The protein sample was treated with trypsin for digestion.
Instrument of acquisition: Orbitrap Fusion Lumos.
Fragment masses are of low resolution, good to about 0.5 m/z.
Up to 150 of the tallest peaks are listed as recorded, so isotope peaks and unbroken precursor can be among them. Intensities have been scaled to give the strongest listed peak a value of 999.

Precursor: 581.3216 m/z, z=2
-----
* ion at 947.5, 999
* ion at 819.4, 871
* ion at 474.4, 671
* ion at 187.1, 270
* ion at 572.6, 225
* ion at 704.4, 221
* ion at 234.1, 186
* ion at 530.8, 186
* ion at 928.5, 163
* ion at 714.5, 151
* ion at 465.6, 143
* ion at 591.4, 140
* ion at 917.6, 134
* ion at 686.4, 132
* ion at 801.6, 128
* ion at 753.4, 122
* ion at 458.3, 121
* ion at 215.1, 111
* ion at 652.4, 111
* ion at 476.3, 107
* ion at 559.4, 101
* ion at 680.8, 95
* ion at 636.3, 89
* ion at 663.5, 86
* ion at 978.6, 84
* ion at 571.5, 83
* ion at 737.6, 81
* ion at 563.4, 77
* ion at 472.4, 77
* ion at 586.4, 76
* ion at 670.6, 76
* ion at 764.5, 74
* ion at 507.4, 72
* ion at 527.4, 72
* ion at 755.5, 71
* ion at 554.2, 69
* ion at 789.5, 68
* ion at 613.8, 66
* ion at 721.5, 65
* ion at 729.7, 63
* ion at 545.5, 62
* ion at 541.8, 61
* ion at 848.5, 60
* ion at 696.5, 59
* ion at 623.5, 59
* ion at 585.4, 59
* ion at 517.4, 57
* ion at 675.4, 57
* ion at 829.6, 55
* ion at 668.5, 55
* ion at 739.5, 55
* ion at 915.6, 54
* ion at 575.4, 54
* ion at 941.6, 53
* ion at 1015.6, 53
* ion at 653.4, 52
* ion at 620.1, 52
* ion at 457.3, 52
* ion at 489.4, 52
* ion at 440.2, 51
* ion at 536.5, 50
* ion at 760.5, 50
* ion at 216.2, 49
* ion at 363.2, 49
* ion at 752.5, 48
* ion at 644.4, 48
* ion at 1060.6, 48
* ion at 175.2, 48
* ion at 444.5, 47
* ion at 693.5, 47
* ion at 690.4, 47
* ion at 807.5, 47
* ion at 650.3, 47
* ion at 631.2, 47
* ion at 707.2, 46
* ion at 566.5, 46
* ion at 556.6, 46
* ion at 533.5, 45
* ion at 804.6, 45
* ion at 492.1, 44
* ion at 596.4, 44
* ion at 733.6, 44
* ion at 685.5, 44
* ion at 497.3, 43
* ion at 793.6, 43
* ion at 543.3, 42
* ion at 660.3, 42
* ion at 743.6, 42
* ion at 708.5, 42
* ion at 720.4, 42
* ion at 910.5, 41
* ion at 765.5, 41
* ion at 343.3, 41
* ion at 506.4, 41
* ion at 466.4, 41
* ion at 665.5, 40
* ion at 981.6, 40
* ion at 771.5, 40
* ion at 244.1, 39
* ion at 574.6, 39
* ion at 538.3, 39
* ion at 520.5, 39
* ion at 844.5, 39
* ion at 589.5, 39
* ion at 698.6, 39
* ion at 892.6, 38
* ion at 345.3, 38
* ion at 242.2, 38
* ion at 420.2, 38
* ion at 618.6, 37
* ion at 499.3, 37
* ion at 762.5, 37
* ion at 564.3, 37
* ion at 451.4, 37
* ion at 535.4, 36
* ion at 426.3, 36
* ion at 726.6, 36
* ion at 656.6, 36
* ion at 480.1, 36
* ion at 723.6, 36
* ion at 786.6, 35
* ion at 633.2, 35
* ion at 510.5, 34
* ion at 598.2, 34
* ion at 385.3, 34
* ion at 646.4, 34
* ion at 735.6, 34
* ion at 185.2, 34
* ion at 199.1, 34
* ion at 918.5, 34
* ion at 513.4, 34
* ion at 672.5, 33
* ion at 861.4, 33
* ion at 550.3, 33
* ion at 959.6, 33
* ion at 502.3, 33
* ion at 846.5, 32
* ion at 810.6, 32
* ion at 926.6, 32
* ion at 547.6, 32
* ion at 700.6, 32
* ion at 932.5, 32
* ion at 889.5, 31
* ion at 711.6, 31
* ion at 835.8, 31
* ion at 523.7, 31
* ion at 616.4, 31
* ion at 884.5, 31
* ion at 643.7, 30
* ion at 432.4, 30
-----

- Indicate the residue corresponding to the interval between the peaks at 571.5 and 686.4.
  The interval measures 114.9 and matches aspartate (D), residue mass 115.0.

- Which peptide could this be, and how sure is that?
  1. TLKDIDLESK - 0.99

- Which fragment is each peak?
  a2 = 187.1, b2 = 215.1, y2 = 234.1, b3 = 343.3, y3 = 363.2, b4-H2O = 440.2, b4 = 458.3, y8 2+ = 474.4, y4 = 476.3, y9 2+ = 530.8, b5 = 571.5, precursor-H2O 2+ = 572.6, y5 = 591.4, b6 = 686.4, y6 = 704.4, y7 = 819.4, b8-H2O = 910.5, b8 = 928.5, y8 = 947.5, b9 = 1015.6, y9 = 1060.6

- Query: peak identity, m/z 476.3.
  The identity of the m/z 476.3 peak is y4: the last 4 residues (LESK), charge 1+.

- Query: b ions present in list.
  b2, b3, b4, b5, b6, b8 and b9.

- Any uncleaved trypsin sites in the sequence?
  The enzyme failed to cut after K3, giving a count of 1.